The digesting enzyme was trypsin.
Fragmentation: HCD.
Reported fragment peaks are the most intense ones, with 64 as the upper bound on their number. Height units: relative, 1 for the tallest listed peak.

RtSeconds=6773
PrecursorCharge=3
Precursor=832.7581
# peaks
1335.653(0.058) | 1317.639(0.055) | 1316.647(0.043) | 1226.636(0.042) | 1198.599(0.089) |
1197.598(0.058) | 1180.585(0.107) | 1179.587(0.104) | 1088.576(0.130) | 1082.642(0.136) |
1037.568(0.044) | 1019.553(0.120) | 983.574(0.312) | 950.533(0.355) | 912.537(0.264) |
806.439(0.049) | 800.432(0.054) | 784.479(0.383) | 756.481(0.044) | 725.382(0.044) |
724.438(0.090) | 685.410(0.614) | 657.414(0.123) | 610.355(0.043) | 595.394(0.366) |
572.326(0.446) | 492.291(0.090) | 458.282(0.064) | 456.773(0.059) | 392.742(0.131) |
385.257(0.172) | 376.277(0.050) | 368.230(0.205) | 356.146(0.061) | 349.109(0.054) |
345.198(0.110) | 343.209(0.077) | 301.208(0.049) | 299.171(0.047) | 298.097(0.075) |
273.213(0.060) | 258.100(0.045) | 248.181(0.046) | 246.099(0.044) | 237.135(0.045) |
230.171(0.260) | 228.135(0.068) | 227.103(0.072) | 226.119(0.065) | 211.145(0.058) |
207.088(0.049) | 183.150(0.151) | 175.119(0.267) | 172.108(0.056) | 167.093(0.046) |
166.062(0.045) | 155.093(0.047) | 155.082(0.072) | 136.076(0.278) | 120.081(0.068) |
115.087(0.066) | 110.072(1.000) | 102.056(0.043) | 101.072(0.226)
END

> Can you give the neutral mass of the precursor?
By the relation M = (m/z − 1.00728) × 3, M is 2495.252 Da.

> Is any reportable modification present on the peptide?
Yes, the following: a TMT 6/10/11-plex tag on the N-terminus, carbamidomethylation on C10 and phosphorylation on S11.

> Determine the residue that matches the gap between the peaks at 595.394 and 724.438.
Spacing 129.044 -> glutamate (E), residue mass 129.043.

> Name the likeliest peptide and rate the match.
#1 [TMT6plex]-DLNLVQAVHC[Carbamidomethyl]S[Phospho]PEEPIPIR (confidence 99%)

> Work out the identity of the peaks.
175.119 (y1), 385.257 (y3), 595.394 (y5), 724.438 (y6), 950.533 (y8), 345.198 (b1), 458.282 (b2), 572.326 (b3), 685.410 (b4), 784.479 (b5), 912.537 (b6), 983.574 (b7), 1082.642 (b8), 610.355 (b9++), 368.230 (y3-NH3), 1019.553 (y9-H3PO4), 1179.587 (y10-H3PO4), 1316.647 (y11-H3PO4), 657.414 (a4), 756.481 (a5), 183.150 (internal PI-CO), 211.145 (internal PI), 227.103 (internal PE), 228.135 (internal LN), 237.135 (internal VH), 298.097 (internal HC[Carbamidomethyl]), 299.171 (internal VQA), 356.146 (internal PEE), 101.072 (imm Q), 102.056 (imm E), 110.072 (imm H), 230.171 (tag ion), 1180.585 (y10-H3PO4 13C)

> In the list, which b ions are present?
b1, b2, b3, b4, b5, b6, b7, b8 and b9.

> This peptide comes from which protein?
Serine/threonine-protein kinase Nek1 (Nek1, P51954), residues 943 to 961.

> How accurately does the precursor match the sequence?
Theoretical m/z 832.7555; mass error +3.1 ppm.

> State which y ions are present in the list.
y1, y3, y5, y6 and y8.